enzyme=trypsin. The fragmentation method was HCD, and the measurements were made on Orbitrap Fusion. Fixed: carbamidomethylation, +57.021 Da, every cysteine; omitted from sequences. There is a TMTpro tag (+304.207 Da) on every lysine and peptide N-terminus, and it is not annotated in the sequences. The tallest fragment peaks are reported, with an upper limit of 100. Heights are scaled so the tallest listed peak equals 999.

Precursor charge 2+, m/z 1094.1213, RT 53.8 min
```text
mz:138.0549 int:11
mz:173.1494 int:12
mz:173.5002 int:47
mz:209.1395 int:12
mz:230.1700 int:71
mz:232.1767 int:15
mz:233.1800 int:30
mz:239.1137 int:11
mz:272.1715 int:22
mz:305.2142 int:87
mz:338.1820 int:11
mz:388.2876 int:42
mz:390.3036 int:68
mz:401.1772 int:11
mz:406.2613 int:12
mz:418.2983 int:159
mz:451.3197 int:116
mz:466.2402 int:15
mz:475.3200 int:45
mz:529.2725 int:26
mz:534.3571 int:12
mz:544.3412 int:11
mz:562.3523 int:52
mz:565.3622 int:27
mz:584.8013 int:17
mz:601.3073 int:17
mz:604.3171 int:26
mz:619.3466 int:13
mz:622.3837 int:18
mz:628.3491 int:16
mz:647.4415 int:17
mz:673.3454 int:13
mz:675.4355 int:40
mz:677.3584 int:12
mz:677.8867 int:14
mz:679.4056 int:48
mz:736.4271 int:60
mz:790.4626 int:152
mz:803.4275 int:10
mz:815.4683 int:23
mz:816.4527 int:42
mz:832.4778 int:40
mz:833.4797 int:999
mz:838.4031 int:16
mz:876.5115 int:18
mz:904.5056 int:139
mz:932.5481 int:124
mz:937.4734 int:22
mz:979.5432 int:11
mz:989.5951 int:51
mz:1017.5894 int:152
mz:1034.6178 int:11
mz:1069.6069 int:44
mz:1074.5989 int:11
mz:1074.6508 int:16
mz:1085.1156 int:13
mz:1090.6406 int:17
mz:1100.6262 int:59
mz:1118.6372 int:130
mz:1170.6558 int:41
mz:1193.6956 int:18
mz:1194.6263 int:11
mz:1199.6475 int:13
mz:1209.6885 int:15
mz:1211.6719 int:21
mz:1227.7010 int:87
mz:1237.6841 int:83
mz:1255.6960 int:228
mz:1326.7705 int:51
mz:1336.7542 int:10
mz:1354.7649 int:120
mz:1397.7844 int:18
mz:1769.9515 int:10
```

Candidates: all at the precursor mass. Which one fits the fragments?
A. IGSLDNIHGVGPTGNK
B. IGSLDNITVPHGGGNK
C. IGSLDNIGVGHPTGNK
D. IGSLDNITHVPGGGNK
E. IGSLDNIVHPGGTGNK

Best fit: D
Matches (b and y ions) = 14 for A, 17 for B, 14 for C, 23 for D and 13 for E.

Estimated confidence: 99%
Peak annotations: [(239.11, "int(TH)"), (305.21, "cleaved tag"), (338.18, "int(THV)"), (390.30, "a(1)"), (418.30, "b(1)"), (451.32, "y(1)"), (466.24, "int(NITH)"), (475.32, "b(2)"), (534.36, "a(3)"), (544.34, "b(3)-H2O"), (562.35, "b(3)"), (565.36, "y(2)"), (619.35, "b(9)-H2O^2+"), (622.38, "y(3)"), (628.35, "b(9)^2+"), (647.44, "a(4)"), (675.44, "b(4)"), (677.89, "b(10)^2+"), (679.41, "y(4)"), (736.43, "y(5)"), (790.46, "b(5)"), (803.43, "b(14)-NH3^2+"), (816.45, "y(6)-NH3"), (833.48, "y(6)"), (876.51, "a(6)"), (904.51, "b(6)"), (932.55, "y(7)"), (989.60, "a(7)"), (1017.59, "b(7)"), (1069.61, "y(8)"), (1085.12, "precursor-H2O^2+"), (1090.64, "a(8)"), (1100.63, "b(8)-H2O"), (1118.64, "b(8)"), (1170.66, "y(9)"), (1227.70, "a(9)"), (1237.68, "b(9)-H2O"), (1255.70, "b(9)"), (1326.77, "a(10)"), (1336.75, "b(10)-H2O"), (1354.76, "b(10)"), (1397.78, "y(11)"), (1769.95, "y(15)")]